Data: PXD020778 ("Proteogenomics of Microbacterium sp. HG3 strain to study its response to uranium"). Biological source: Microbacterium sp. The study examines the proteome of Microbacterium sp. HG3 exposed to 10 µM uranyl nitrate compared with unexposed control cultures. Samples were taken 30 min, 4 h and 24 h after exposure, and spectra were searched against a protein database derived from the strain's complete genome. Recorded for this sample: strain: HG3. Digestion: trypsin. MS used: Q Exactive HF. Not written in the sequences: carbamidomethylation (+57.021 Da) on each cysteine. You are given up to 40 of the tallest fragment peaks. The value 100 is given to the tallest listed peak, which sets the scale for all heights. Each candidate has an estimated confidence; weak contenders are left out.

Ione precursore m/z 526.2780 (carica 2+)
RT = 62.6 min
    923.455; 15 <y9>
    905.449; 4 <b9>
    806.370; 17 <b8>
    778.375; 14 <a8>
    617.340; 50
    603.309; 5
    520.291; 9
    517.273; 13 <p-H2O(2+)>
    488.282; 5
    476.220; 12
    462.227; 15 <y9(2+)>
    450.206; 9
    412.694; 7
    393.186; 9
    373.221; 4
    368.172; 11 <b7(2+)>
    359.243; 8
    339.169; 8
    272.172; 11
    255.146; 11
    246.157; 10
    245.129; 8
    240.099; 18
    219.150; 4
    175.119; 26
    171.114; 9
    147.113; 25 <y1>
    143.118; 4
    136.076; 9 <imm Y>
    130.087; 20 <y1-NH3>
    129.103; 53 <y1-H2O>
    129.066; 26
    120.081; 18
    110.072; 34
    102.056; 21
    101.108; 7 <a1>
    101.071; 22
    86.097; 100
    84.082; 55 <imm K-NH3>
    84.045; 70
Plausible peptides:
- KDADAAYAVK: high, 90%
Calculated monoisotopic mass: 1050.5346 Da | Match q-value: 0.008 | Order not shown by the fragments: D2-Y7